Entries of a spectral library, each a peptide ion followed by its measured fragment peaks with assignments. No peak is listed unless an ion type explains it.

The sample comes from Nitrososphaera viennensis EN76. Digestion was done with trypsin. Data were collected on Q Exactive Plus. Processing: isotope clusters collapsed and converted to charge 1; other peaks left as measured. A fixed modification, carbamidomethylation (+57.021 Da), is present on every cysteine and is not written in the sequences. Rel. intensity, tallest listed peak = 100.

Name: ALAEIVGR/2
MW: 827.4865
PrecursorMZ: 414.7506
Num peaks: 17
72.08 1 Imm-V
86.10 77 Imm-L/I
102.06 2 Imm-E
157.13 100 a2
173.09 8 internal AE-CO
175.12 7 y1
185.13 46 b2
201.09 11 internal AE
215.11 3 y2-NH3
232.14 6 y2
256.17 8 b3
314.17 6 y6-NH3++
331.21 11 y3
385.21 2 b4
444.29 25 y4
573.33 21 y5
644.37 52 y6
Confidence: confident, 99%